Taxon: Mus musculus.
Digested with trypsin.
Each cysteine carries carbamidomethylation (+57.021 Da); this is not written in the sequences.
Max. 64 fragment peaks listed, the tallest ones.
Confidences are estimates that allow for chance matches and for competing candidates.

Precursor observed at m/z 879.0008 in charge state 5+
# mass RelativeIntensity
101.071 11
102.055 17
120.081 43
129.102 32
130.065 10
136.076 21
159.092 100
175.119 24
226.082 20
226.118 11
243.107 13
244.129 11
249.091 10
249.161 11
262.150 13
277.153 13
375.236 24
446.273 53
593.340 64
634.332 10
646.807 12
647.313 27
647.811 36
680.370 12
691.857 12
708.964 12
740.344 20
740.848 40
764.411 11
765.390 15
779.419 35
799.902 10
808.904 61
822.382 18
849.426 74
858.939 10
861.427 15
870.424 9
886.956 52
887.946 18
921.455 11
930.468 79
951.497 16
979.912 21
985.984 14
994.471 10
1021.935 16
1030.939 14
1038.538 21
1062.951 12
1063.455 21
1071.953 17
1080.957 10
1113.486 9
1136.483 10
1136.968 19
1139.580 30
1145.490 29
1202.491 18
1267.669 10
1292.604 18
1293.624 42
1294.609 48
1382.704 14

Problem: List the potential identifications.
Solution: M[+15.9949]TVAHM[+15.9949]WFDNQIHEADTTENQSGVSFDKTSATWFALSR
Chance of being right: 99%
Close rivals: none in contention

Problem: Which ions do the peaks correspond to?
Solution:
mz,ion
175.119,y1+
262.150,y2+
375.236,y3+
446.273,y4+
593.340,y5+
779.419,y6+
951.497,y8+
1038.538,y9+
1139.580,y10+
1267.669,y11+
634.332,y11++
1382.704,y12+
691.857,y12++
765.390,y13++
808.904,y14++
886.956,y16++
930.468,y17++
249.091,b2+
979.912,b16++
1080.957,b18++
1145.490,b19++
1202.491,b20++
799.902,y14-H2O++
849.426,y15-H2O++
921.455,y17-H2O++
985.984,y18-NH3++
1021.935,b17-NH3++
1071.953,b18-H2O++
1136.483,b19-H2O++
1136.968,b19-NH3++
243.107,internal NQ
244.129,internal DK
101.071,imm Q
102.055,imm E
120.081,imm F
159.092,imm W

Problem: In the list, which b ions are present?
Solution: b2, b16, b18, b19 and b20.

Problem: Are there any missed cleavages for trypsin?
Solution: Yes, 1: after K28.

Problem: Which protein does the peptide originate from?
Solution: Sodium/potassium-transporting ATPase subunit alpha-1 (Atp1a1, Q8VDN2), residues 386 to 423.

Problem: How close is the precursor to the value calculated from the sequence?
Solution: The m/z should be 879.0012 in theory, so the error is -0.4 ppm.